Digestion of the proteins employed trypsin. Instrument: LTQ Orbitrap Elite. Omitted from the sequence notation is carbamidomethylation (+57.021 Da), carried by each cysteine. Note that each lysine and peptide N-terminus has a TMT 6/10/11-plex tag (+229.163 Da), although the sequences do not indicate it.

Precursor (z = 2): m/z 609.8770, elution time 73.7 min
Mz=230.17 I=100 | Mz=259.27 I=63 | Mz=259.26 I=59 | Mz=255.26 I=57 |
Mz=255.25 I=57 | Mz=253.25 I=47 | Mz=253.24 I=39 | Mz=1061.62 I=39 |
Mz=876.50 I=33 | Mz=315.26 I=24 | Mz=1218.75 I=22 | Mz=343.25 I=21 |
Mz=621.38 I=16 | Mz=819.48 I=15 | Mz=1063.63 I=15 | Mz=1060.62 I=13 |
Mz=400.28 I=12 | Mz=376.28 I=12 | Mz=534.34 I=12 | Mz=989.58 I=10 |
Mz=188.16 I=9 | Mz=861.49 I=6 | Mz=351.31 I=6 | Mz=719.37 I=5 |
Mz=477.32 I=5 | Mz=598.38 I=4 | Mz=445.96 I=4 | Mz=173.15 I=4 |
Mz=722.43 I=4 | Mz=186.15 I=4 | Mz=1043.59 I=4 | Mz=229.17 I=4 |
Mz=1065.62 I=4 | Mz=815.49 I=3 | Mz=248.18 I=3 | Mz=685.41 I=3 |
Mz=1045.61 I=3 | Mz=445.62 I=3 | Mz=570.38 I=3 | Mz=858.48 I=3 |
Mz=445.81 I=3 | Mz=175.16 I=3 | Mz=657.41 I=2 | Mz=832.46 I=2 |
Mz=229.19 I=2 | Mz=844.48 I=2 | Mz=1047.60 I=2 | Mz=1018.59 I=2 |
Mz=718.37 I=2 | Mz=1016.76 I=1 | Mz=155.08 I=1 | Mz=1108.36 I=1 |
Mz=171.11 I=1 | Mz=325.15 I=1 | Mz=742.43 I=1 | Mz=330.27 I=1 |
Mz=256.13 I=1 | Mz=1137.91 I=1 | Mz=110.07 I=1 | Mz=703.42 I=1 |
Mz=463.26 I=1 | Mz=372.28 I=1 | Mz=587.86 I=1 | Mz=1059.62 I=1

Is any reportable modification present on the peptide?
Nope.

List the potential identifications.
LGPTSGTK
Probability: 99%

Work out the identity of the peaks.
230.17 -> intact tag; 256.13 -> int(GPT); 315.26 -> a1; 343.25 -> b1; 372.28 -> a2; 376.28 -> y1; 400.28 -> b2; 477.32 -> y2; 534.34 -> y3; 570.38 -> a4; 598.38 -> b4; 621.38 -> y4; 657.41 -> a5; 685.41 -> b5; 722.43 -> y5; 742.43 -> b6; 819.48 -> y6; 858.48 -> y7-H2O; 876.50 -> y7; 1218.75 -> p